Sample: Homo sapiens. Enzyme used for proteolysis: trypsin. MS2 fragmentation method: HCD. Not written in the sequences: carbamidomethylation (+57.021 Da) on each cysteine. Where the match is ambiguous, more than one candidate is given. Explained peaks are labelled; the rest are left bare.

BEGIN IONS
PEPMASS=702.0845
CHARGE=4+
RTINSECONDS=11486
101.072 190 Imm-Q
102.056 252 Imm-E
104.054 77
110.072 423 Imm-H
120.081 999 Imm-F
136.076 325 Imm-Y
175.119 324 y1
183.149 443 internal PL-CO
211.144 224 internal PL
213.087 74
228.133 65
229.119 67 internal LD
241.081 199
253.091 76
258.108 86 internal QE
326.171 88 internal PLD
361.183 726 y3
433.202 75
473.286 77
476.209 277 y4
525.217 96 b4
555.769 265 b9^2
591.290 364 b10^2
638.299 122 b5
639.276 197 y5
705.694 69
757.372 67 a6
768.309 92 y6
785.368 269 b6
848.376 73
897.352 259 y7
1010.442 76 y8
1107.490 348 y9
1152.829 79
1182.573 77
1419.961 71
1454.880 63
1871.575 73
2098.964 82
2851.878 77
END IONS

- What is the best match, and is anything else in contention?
  SYHHLFPLDAFQEIPLEEYN[Deamidated]GER
Probability: 99%

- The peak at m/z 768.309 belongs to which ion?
  m/z 768.309 is labelled y6, which refers to the last 6 residues (EYNGER), charge 1+.

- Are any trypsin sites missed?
  There are none.

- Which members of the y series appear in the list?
  y1, y3, y4, y5, y6, y7, y8 and y9.

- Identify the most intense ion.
  mz=120.081; ion=Imm-F; description=the immonium ion of phenylalanine